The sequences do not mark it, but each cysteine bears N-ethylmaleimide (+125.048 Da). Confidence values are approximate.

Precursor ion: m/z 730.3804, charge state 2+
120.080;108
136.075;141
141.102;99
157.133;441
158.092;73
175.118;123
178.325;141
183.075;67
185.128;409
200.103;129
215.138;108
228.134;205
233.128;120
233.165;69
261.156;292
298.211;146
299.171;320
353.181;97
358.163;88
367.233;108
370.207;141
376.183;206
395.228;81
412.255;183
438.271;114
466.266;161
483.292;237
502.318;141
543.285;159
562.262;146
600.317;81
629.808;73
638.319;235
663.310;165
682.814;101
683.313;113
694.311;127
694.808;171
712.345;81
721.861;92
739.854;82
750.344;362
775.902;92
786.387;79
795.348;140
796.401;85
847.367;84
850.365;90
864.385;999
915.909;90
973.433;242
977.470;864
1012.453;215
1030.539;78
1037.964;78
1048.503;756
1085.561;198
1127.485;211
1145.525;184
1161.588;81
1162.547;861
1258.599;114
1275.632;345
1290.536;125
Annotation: 157.133 (a2), 185.128 (b2), 228.134 (int(LN)), 261.156 (y3), 298.211 (b3), 299.171 (int(LNA)), 376.183 (y4), 395.228 (b4-NH3), 412.255 (b4), 466.266 (b5-NH3), 483.292 (b5), 562.262 (y5), 629.808 (y12-NH3²⁺), 638.319 (y12²⁺), 663.310 (y6), 721.861 (precursor-NH3²⁺), 750.344 (y7), 864.385 (y8), 977.470 (y9), 1048.503 (y10), 1145.525 (y11-NH3), 1162.547 (y11), 1258.599 (y12-NH3), 1275.632 (y12)
Candidates, best first:
- ALLNALNSTWDGGK: 99%
Theoretical neutral mass: 1458.7467 Da | Precursor neutral mass: 1458.746 Da

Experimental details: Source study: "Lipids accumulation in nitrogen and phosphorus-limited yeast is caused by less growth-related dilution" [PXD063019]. The study's record names Yarrowia lipolytica and Rhodotorula toruloides. Recorded for this sample: strain: IFO0880; material: cells; method: label-free data-dependent acquisition, Orbitrap Fusion Lumos. Protein digestion was performed with trypsin. Fragmented using HCD.